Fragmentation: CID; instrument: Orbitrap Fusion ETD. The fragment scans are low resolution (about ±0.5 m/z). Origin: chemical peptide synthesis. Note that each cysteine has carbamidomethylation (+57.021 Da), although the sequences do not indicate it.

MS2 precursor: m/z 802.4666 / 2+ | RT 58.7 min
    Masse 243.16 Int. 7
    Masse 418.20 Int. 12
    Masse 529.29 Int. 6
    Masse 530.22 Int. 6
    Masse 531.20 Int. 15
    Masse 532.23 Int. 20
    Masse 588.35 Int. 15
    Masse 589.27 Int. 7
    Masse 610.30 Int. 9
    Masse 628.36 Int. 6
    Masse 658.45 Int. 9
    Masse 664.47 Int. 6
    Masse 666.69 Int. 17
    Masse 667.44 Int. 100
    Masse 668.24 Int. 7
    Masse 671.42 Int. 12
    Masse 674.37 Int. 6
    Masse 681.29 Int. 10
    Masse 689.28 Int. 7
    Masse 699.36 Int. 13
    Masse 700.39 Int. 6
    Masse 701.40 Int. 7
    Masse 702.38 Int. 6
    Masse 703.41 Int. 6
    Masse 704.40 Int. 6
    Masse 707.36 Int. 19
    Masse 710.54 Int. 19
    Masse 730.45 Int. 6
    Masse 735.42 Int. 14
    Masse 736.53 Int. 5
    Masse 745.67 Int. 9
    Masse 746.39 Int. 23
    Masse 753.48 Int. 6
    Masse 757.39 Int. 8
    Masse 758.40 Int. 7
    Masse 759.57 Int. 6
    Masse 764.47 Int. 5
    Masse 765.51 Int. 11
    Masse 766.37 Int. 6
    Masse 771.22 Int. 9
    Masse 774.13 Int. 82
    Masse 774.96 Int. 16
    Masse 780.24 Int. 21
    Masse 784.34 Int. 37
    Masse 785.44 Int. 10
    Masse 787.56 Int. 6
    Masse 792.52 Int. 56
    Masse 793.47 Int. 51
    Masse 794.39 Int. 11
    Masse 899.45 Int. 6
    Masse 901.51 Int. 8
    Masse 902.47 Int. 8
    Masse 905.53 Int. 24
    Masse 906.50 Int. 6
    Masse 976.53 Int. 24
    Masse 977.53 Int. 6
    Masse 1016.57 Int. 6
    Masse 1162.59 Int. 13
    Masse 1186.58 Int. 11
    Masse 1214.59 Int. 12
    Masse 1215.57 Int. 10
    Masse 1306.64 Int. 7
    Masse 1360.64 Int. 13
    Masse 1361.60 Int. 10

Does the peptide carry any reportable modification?
No.

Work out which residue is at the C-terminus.
Lysine, written K.

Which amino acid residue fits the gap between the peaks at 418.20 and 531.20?
Measured gap 113.00 versus residue mass 113.08: a match to leucine or isoleucine (L/I).

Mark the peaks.
418.20 y4 | 531.20 y5 | 588.35 y6 | 735.42 y7 | 792.52 y8 | 905.53 y9 | 976.53 y10 | 1162.59 y11 | 1306.64 y13 | 710.54 y14++ | 746.39 y15++ | 628.36 b6 | 699.36 b7 | 1016.57 b10 | 1186.58 b12 | 701.40 y14-H2O++ | 610.30 b6-H2O | 681.29 b7-H2O | 671.42 a7 | 589.27 y6 M+1 | 700.39 b7 M+1 | 736.53 y7 M+1 | 906.50 y9 M+1 | 977.53 y10 M+1

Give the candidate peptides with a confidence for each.
LALGSWAIGFGISLAK [99%]

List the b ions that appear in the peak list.
b6, b7, b10 and b12.

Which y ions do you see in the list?
y4, y5, y6, y7, y8, y9, y10, y11, y13, y14 and y15.

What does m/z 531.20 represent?
At m/z 531.20: y5, corresponding to the last 5 residues (ISLAK), charge 1+.